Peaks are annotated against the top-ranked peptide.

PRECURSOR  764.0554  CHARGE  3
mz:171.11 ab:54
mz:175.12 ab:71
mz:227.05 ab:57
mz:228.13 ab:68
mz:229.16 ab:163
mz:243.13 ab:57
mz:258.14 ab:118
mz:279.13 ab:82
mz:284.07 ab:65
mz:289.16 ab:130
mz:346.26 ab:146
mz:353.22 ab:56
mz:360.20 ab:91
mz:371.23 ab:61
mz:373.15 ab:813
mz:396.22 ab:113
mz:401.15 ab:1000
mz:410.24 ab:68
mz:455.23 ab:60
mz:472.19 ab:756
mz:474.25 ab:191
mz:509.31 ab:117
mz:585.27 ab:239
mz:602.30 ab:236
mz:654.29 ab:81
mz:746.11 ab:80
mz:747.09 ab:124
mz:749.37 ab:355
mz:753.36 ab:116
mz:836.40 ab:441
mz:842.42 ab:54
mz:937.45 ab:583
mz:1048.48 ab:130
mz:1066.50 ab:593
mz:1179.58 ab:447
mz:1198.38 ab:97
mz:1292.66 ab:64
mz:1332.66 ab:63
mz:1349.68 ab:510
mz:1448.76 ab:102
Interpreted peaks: 175.12 (y1) | 289.16 (y3) | 360.20 (y4) | 474.25 (y5) | 602.30 (y6) | 749.37 (y7) | 836.40 (y8) | 937.45 (y9) | 1066.50 (y10) | 1179.58 (y11) | 1292.66 (y12) | 1349.68 (y13) | 1448.76 (y14) | 401.15 (b4) | 472.19 (b5) | 585.27 (b6) | 842.42 (b9) | 1048.48 (y10-H2O) | 1332.66 (y13-NH3) | 227.05 (b2-H2O) | 284.07 (b3-H2O) | 654.29 (b7-H2O) | 753.36 (b8-H2O) | 373.15 (a4) | 171.11 (VA internal) | 228.13 (GVA internal) | 243.13 (LE internal) | 258.14 (TGV internal) | 371.23 (VALS internal)
Top candidate: C(pyrocam)TGVALSVAVGLLETSFQNAGGR (confidence 0.75) / another sequence or form (confidence 0.25)
Measured neutral mass: 2289.144 Da

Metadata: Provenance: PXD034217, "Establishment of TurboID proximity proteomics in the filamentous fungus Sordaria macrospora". Sample origin: Sordaria macrospora. Conditions of this sample: material: mycelium; medium: Sordaria Westergaard's medium with 50 nM biotin and 40 mg/L arginine; time: 4 days growth; treatment: biotin boost 10 µM, 30 min; extract: biotin affinity purification (Strep-Tactin). The proteins were cleaved with trypsin. MS instrument: Q Exactive HF. The peak lists were processed by MaxQuant, which moves fragments of known charge to their 1+ m/z.